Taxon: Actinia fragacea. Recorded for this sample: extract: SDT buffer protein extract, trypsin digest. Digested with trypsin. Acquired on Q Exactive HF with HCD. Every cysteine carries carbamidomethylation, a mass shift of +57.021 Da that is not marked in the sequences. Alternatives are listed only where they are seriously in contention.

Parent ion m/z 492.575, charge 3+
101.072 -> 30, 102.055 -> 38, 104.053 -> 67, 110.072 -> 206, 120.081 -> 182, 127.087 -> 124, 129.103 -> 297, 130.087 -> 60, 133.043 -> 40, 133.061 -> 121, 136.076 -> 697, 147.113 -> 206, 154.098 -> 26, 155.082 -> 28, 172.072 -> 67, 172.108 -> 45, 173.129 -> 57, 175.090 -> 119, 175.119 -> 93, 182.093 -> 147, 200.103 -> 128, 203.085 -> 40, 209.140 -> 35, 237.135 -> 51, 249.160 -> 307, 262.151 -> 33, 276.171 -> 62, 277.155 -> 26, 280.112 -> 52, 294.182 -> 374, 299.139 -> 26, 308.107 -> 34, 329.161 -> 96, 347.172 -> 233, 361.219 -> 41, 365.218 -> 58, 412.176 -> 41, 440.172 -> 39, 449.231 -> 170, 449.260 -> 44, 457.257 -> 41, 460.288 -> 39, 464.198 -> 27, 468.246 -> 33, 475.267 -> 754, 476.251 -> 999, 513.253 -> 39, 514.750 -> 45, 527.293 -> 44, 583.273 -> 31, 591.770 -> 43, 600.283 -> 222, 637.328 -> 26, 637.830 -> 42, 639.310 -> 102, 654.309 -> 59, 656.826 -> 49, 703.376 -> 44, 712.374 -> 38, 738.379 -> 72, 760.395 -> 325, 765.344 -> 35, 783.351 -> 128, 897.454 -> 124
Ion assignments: y1 (175.119) | y2 (262.151) | y3 (361.219) | y4 (460.288) | y6 (703.376) | y7 (760.395) | y8 (897.454) | y8^2 (449.231) | y9^2 (514.750) | y11^2 (600.283) | y12^2 (656.826) | b2 (277.155) | y3-H2O^2 (172.108) | y11-NH3^2 (591.770) | a2 (249.160) | int(GNMH) (440.172) | imm(E) (102.055) | imm(M) (104.053) | imm(H) (110.072) | imm(Y) (136.076)
Proposed sequence: YIGNMHGNEVVSR (secure, 99%)
Mods: none
Share of listed intensity explained: 34%
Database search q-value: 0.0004
Source protein: Carboxypeptidase D-like (LOC116296367, A0A6P8HUZ6)
Location: 87-99
Residues whose order the peaks leave open: G3-N4, N8-E9